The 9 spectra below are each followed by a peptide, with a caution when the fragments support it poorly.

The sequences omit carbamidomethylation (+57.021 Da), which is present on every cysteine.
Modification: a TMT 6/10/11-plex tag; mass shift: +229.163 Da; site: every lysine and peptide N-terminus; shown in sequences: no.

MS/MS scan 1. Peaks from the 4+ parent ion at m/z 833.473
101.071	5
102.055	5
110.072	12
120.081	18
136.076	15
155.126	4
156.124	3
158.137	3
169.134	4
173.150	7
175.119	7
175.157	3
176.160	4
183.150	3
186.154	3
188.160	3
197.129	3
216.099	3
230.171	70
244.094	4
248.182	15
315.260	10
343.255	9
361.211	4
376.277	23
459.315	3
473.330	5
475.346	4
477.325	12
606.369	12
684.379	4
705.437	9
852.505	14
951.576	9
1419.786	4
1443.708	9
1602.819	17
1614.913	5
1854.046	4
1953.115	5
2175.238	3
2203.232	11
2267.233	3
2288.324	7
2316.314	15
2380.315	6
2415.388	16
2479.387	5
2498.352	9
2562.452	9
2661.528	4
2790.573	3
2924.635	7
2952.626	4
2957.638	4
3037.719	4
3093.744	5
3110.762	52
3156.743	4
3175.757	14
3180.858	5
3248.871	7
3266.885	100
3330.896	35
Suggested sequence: LM(ox)EEIMSEKENKTIVFVETK (50%); alternatively LMEEIM(ox)SEKENKTIVFVETK (40%)
Taxon: Homo sapiens
Ions assigned for the leading candidate: 376.277 = y(1)+; 477.325 = y(2)+; 606.369 = y(3)+; 705.437 = y(4)+; 852.505 = y(5)+; 951.576 = y(6)+; 343.255 = b(1)+; 2267.233 = b(13)+; 2380.315 = b(14)+; 2479.387 = b(15)+; 459.315 = y(2)-H2O+; 2924.635 = y(19)-CH4SO+; 684.379 = b(4)-CH4SO+; 2203.232 = b(13)-CH4SO+; 2316.314 = b(14)-CH4SO+; 2415.388 = b(15)-CH4SO+; 2562.452 = b(16)-CH4SO+; 2661.528 = b(17)-CH4SO+; 2790.573 = b(18)-CH4SO+; 315.260 = a(1)+; 3330.896 = parent+; 102.055 = imm E; 120.081 = imm F; 230.171 = cleaved tag

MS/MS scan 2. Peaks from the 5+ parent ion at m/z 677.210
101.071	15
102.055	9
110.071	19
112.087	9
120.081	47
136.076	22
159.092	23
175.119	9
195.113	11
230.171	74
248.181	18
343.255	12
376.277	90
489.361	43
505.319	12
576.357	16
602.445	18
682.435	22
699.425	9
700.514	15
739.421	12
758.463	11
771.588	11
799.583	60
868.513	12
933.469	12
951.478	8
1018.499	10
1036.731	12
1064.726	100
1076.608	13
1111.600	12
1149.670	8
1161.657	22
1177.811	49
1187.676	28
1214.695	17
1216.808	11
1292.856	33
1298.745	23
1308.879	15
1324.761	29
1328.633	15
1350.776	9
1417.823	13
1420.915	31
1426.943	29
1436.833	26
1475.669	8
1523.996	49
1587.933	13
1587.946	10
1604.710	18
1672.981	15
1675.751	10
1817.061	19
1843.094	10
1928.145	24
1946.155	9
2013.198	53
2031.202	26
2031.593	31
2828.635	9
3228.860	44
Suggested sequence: LKVPPAINQFTQALDRQTATQLLK (90%)
Modified residues: only the fixed ones
Molecular formula: C145[13C]12H264N37[15N]3O41
Taxon: Homo sapiens
Ions assigned: 376.277 = y(1)+; 489.361 = y(2)+; 602.445 = y(3)+; 758.463 = y(11)++; 343.255 = b(1)+; 700.514 = b(2)+; 799.583 = b(3)+; 1064.726 = b(6)+; 1177.811 = b(7)+; 771.588 = a(3)+; 1036.731 = a(6)+; 101.071 = imm Q; 112.087 = imm R-NH3; 120.081 = imm F; 230.171 = cleaved tag

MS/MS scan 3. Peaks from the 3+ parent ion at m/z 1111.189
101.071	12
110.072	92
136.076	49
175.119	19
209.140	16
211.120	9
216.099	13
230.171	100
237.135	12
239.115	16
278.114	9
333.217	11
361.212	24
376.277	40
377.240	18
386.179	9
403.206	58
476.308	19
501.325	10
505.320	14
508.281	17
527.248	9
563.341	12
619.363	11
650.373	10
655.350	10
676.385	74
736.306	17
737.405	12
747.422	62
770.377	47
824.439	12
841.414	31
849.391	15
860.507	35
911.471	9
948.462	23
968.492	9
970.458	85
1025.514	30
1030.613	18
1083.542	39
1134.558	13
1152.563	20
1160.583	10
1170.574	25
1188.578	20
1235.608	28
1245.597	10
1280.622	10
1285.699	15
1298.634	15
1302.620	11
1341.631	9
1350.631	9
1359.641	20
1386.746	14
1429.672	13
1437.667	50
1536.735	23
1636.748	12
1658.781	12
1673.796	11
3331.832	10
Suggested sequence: MFFDAELSQMQTHVSDTSVVLSMDNNR (99%)
Modified residues: only the fixed ones
Molecular formula: C138[13C]4H224N37[15N]O48S3
Taxon: Homo sapiens
Ions assigned: 175.119 = y(1)+; 403.206 = y(3)+; 736.306 = y(6)+; 849.391 = y(7)+; 948.462 = y(8)+; 1134.558 = y(10)+; 1235.608 = y(11)+; 1350.631 = y(12)+; 1437.667 = y(13)+; 1536.735 = y(14)+; 1673.796 = y(15)+; 361.212 = b(1)+; 508.281 = b(2)+; 655.350 = b(3)+; 770.377 = b(4)+; 841.414 = b(5)+; 970.458 = b(6)+; 1083.542 = b(7)+; 1170.574 = b(8)+; 1298.634 = b(9)+; 1429.672 = b(10)+; 1658.781 = b(12)+; 386.179 = y(3)-NH3+; 1152.563 = b(8)-H2O+; 1280.622 = b(9)-H2O+; 333.217 = a(1)+; 209.140 = internal HV-CO; 211.120 = internal TH-CO; 216.099 = internal SQ; 237.135 = internal HV; 239.115 = internal TH; 101.071 = imm Q; 110.072 = imm H; 230.171 = cleaved tag

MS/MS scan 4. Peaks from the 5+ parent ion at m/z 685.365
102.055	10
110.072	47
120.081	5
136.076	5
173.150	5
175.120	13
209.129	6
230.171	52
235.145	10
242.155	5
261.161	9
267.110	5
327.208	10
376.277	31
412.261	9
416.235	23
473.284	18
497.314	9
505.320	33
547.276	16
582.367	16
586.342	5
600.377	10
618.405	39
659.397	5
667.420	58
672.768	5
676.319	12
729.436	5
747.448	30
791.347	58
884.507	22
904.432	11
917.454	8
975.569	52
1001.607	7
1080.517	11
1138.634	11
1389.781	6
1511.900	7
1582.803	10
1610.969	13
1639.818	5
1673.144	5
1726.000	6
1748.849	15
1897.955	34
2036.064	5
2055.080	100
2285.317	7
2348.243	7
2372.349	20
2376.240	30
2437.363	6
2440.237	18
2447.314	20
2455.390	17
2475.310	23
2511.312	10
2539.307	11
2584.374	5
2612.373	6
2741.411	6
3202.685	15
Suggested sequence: ADMEDLM(ox)SSKDDVGKNVHELEK (99%)
Modified residues: oxidation on M7
Molecular formula: C134[13C]16H248N32[15N]4O49S2
Taxon: Homo sapiens
Ions assigned: 376.277 = y(1)+; 505.320 = y(2)+; 618.405 = y(3)+; 747.448 = y(4)+; 884.507 = y(5)+; 1511.900 = y(9)+; 1610.969 = y(10)+; 1726.000 = y(11)+; 2285.317 = y(14)+; 2372.349 = y(15)+; 416.235 = b(2)+; 547.276 = b(3)+; 676.319 = b(4)+; 791.347 = b(5)+; 904.432 = b(6)+; 1582.803 = b(10)+; 2440.237 = b(16)+; 2539.307 = b(17)+; 729.436 = y(4)-H2O+; 2455.390 = y(16)-CH4SO+; 1748.849 = b(12)-CH4SO+; 2376.240 = b(16)-CH4SO+; 2475.310 = b(17)-CH4SO+; 2612.373 = b(18)-CH4SO+; 2741.411 = b(19)-CH4SO+; 2511.312 = a(17)+; 102.055 = imm E; 110.072 = imm H; 230.171 = cleaved tag

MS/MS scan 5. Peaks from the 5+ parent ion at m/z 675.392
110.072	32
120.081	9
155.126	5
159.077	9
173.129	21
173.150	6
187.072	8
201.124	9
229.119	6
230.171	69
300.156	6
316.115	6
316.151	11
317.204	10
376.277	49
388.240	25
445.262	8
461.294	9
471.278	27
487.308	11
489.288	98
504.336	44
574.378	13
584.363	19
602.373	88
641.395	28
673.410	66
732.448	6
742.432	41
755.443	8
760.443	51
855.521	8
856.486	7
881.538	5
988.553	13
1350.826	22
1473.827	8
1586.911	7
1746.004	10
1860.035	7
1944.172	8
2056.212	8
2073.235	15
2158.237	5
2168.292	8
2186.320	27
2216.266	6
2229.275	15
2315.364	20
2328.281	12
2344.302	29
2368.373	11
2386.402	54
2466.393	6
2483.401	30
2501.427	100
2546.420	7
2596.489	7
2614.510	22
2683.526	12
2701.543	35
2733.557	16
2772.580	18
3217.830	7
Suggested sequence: SATLASIDAELQKLKEMTNHQK (99%)
Modified residues: only the fixed ones
Molecular formula: C136[13C]16H258N34[15N]4O44S
Taxon: Homo sapiens
Ions assigned: 376.277 = y(1)+; 504.336 = y(2)+; 641.395 = y(3)+; 755.443 = y(4)+; 856.486 = y(5)+; 1473.827 = y(8)+; 1586.911 = y(9)+; 1944.172 = y(10)+; 317.204 = b(1)+; 388.240 = b(2)+; 489.288 = b(3)+; 602.373 = b(4)+; 673.410 = b(5)+; 760.443 = b(6)+; 988.553 = b(8)+; 487.308 = y(2)-NH3+; 2168.292 = y(12)-NH3+; 2483.401 = y(15)-NH3+; 2596.489 = y(16)-NH3+; 2683.526 = y(17)-NH3+; 471.278 = b(3)-H2O+; 584.363 = b(4)-H2O+; 742.432 = b(6)-H2O+; 855.521 = b(7)-H2O+; 461.294 = a(3)+; 574.378 = a(4)+; 732.448 = a(6)+; 159.077 = internal AS; 173.129 = internal SI-CO; 187.072 = internal DA; 201.124 = internal SI; 229.119 = internal ID; 300.156 = internal IDA; 316.115 = internal DAE; 316.151 = internal SID; 110.072 = imm H; 230.171 = cleaved tag

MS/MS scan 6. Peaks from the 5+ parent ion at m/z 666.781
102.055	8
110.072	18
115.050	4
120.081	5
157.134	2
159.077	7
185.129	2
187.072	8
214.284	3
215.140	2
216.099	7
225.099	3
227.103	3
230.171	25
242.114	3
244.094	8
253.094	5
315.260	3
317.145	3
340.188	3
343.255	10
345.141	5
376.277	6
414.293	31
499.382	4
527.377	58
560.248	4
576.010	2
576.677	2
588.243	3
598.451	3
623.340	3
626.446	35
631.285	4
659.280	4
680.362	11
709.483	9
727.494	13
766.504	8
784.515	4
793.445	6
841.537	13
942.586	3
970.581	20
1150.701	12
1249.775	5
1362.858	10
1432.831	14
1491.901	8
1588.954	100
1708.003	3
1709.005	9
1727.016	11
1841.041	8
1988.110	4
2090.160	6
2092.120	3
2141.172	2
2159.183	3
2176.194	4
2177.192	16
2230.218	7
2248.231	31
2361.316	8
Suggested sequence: LALVTGGEIASTFDHPELVKLGSCK (99%)
Modified residues: only the fixed ones
Molecular formula: C141[13C]12H252N33[15N]3O43S
Taxon: Homo sapiens
Ions assigned: 376.277 = y(1)+; 623.340 = y(3)+; 680.362 = y(4)+; 793.445 = y(5)+; 1150.701 = y(6)+; 1249.775 = y(7)+; 1362.858 = y(8)+; 1491.901 = y(9)+; 1588.954 = y(10)+; 576.010 = y(11)+++; 1841.041 = y(12)+; 1988.110 = y(13)+; 2176.194 = y(15)+; 343.255 = b(1)+; 414.293 = b(2)+; 527.377 = b(3)+; 626.446 = b(4)+; 727.494 = b(5)+; 784.515 = b(6)+; 841.537 = b(7)+; 970.581 = b(8)+; 1708.003 = y(11)-H2O+; 2230.218 = y(16)-NH3+; 709.483 = b(5)-H2O+; 766.504 = b(6)-H2O+; 315.260 = a(1)+; 499.382 = a(3)+; 598.451 = a(4)+; 942.586 = a(8)+; 115.050 = internal GG; 157.134 = internal AL-CO; 159.077 = internal TG; 185.129 = internal AL; 187.072 = internal GE; 216.099 = internal TGG; 225.099 = internal DH-CO; 227.103 = internal PE; 244.094 = internal GGE; 253.094 = internal DH; 340.188 = internal PEL; 345.141 = internal TGGE; 102.055 = imm E; 110.072 = imm H; 120.081 = imm F; 230.171 = cleaved tag

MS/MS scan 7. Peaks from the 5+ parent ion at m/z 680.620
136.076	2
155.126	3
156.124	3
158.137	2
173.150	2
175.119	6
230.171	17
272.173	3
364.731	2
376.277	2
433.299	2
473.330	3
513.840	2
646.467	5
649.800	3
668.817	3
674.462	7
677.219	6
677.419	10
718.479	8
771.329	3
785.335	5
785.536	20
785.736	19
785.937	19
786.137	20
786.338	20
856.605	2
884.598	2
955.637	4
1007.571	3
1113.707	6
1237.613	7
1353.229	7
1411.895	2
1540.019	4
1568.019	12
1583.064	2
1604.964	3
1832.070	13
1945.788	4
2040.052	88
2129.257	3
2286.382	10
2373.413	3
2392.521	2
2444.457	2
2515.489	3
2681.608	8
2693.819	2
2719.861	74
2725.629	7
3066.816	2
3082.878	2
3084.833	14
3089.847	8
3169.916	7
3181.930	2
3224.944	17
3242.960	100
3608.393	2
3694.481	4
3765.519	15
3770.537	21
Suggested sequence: SKPLAASPKPAGLKESSDKVSR (90%)
Modified residues: only the fixed ones
Molecular formula: C137[13C]20H269N34[15N]5O42
Taxon: Homo sapiens
Ions assigned: 175.119 = y(1)+; 718.479 = y(4)+; 1007.571 = y(7)+; 1832.070 = y(13)+; 2286.382 = y(15)+; 2373.413 = y(16)+; 2444.457 = y(17)+; 2515.489 = y(18)+; 2725.629 = y(20)+; 3082.878 = y(21)+; 674.462 = b(2)+; 884.598 = b(4)+; 955.637 = b(5)+; 513.840 = b(6)++; 1113.707 = b(7)+; 1568.019 = b(9)+; 2392.521 = b(15)+; 2681.608 = b(18)+; 3224.944 = b(21)+; 646.467 = a(2)+; 856.605 = a(4)+; 1540.019 = a(9)+; 677.219 = parent-NH3^5; 230.171 = cleaved tag; 677.419 = parent-NH3^5 isotope

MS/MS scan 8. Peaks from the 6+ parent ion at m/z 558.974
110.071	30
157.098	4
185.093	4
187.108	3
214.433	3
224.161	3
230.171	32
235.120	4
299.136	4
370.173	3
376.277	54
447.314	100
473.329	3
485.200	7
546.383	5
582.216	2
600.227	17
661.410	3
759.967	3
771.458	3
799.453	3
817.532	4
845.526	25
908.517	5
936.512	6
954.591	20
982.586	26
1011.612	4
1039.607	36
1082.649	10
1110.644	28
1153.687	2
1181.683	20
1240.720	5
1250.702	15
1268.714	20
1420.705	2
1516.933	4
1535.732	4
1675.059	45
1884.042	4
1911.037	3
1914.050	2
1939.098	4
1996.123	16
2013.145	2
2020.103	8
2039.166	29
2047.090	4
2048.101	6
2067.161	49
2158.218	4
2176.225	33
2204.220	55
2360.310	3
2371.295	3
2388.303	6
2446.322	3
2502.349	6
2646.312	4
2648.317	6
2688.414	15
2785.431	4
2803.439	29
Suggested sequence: GSKGGHGAASPSEKGAHPSGGADDVAK (99%)
Modified residues: only the fixed ones
Molecular formula: C131[13C]16H238N38[15N]4O46
Taxon: Homo sapiens
Ions assigned: 376.277 = y(1)+; 447.314 = y(2)+; 224.161 = y(2)++; 546.383 = y(3)+; 661.410 = y(4)+; 845.526 = b(5)+; 982.586 = b(6)+; 1039.607 = b(7)+; 1110.644 = b(8)+; 1181.683 = b(9)+; 1268.714 = b(10)+; 1939.098 = b(14)+; 1996.123 = b(15)+; 2067.161 = b(16)+; 2204.220 = b(17)+; 2388.303 = b(19)+; 2502.349 = b(21)+; 2688.414 = b(23)+; 2803.439 = b(24)+; 1250.702 = b(10)-H2O+; 2371.295 = b(19)-NH3+; 2785.431 = b(24)-H2O+; 817.532 = a(5)+; 954.591 = a(6)+; 1011.612 = a(7)+; 1082.649 = a(8)+; 1153.687 = a(9)+; 1240.720 = a(10)+; 2039.166 = a(16)+; 2176.225 = a(17)+; 2360.310 = a(19)+; 157.098 = internal SP-CO; 185.093 = internal SP; 235.120 = internal HP; 299.136 = internal PSGG; 370.173 = internal PSGGA; 485.200 = internal PSGGAD; 799.453 = internal PSEKGA; 110.071 = imm H; 230.171 = cleaved tag

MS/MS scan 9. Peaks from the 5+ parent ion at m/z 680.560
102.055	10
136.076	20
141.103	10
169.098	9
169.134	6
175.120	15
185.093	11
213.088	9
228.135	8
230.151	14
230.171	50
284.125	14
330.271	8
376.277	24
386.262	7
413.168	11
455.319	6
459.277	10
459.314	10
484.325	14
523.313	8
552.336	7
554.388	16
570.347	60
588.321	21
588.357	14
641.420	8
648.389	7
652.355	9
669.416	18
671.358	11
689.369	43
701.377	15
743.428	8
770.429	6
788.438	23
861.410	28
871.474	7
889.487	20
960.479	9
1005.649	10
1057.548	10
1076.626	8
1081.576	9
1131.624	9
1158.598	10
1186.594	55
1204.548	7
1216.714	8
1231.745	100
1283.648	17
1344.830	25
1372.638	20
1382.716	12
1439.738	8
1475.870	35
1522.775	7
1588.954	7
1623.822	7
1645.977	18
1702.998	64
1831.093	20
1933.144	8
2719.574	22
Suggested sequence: LREDENAEPVGTTYQKTDAAVEM(ox)K (90%)
Modified residues: oxidation on M23
Molecular formula: C137[13C]12H243N34[15N]3O50S
Taxon: Homo sapiens
Ions assigned: 376.277 = y(1)+; 523.313 = y(2)+; 652.355 = y(3)+; 743.428 = b(4)+; 1057.548 = b(7)+; 1186.594 = b(8)+; 1283.648 = b(9)+; 1382.716 = b(10)+; 1439.738 = b(11)+; 459.314 = y(2)-CH4SO+; 588.357 = y(3)-CH4SO+; 1522.775 = b(12)-H2O+; 1623.822 = b(13)-H2O+; 1158.598 = a(8)+; 102.055 = imm E; 136.076 = imm Y; 230.171 = cleaved tag

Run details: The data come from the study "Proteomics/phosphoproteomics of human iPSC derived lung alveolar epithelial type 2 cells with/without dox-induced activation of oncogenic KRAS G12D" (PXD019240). Organism(s): Homo sapiens. Proteolysis was carried out with trypsin. The instrument in this experiment was Q Exactive HF-X. Peaks come from MaxQuant's processed lists, in which most multiply charged fragments are given as 1+.